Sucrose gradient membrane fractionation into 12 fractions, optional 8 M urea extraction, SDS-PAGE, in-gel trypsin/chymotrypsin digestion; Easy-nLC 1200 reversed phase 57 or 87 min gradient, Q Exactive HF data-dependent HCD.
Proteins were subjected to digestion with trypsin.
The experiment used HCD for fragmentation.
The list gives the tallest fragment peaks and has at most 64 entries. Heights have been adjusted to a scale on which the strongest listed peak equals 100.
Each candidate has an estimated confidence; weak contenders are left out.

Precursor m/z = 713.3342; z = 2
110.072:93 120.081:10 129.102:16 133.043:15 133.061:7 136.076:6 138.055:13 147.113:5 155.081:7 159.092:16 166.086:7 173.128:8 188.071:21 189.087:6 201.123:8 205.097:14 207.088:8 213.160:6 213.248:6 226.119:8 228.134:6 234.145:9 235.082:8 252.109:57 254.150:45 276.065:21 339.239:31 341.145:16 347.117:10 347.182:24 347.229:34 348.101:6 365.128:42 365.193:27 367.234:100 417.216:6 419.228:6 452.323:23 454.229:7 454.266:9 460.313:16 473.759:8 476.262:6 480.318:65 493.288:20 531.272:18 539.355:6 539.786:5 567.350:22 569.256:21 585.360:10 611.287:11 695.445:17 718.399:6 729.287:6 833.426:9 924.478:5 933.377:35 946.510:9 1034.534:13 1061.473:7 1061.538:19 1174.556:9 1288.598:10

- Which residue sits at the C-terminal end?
  W = tryptophan.

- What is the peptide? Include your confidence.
  HNLKPQDLDC[+57.0215]W (prob. 0.99)

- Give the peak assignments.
  imm H (110.072); imm C(cam) (133.043); imm W (159.092); y1 (205.097); int PQ (226.119); int NL (228.134); b2-NH3 (235.082); b2 (252.109); int DC[+57.0215] (276.065); int LKP (339.239); int PQD (341.145); y2-H2O (347.117); b3-H2O (347.182); y2 (365.128); b3 (365.193); b7++ (417.216); int PQDL (454.229); b8++ (473.759); b4-NH3 (476.262); b4 (493.288); b9++ (531.272); int PQDLD (569.256); b10++ (611.287); b6 (718.399); int PQDLDC[+57.0215] (729.287); b7 (833.426); y7 (933.377); b8 (946.510); y8 (1061.473); b9 (1061.538); y9 (1174.556); y10 (1288.598)